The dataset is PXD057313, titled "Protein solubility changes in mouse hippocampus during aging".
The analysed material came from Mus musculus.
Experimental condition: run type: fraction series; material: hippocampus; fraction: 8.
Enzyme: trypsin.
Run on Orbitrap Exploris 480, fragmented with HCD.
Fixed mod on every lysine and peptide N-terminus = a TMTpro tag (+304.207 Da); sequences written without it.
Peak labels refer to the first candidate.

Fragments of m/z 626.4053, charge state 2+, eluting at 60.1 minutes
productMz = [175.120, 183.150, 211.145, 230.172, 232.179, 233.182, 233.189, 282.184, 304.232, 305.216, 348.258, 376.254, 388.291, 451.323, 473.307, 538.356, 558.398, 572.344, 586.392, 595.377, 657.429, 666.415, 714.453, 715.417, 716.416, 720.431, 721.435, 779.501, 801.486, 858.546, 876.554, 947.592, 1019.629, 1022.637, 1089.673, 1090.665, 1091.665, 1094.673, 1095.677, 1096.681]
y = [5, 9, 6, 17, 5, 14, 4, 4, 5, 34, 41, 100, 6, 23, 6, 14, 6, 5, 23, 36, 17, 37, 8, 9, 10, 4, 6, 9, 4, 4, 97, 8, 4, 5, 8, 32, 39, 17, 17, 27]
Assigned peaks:
183.150: internal-PL-CO
211.145: internal-PL
282.184: internal-PLA
305.216: intact tag
348.258: a1
376.254: b1
451.323: y1
473.307: b2
538.356: y2
558.398: a3
586.392: b3
595.377: y3
657.429: b4
666.415: y4
714.453: b5
779.501: y5
801.486: b6
858.546: y6-H2O
876.554: y6
Shortlist: {"APLAGSK": "high"}
Mass error: +9.3 ppm | Cleavages seen: 6 of 6 | Protein: Pecanex-like protein 3 (Pcnx3, Q8VI59)